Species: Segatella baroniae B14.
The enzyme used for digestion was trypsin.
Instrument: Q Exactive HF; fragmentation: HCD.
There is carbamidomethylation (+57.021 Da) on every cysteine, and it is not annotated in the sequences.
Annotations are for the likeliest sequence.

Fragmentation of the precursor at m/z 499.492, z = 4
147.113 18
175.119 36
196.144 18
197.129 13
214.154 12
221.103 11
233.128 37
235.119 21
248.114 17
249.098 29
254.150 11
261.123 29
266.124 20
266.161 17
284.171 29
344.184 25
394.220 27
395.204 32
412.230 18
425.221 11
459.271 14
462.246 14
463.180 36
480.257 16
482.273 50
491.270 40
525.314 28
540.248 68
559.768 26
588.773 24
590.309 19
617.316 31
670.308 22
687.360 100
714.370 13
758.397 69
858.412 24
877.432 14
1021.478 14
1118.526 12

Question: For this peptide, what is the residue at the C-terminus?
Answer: Lysine, written K.

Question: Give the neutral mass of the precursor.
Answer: 1993.939 Da, which is the difference m/z − 1.00728 multiplied by 4.

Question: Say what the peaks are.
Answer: a2+ 233.128; int(PYSD) 463.180; y3-NH3+ 395.204; b2+ 261.123; y2+ 284.171; y4+ 525.314; y3-H2O+ 394.220; y9++ 559.768; y7+ 858.412; b11++ 670.308; y1+ 147.113; y3+ 412.230; y2-H2O+ 266.161; int(HQTI) 480.257; y8+ 1021.478; b7+ 877.432; int(PHQTIH) 714.370; y9+ 1118.526

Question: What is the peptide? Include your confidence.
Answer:
- YPHQTIHPYSDMIQHK (confidence 99%)

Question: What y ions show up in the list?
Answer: y1, y2, y3, y4, y7, y8 and y9.

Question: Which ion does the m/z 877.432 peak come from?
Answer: Ion: b7+. m/z: 877.432. Corresponds to the first 7 residues (YPHQTIH), charge 1+.

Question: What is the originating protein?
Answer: Thiol oxidoreductase (PBR_0669, D8DZR2), residues 487 to 502.

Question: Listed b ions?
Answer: b2, b7 and b11.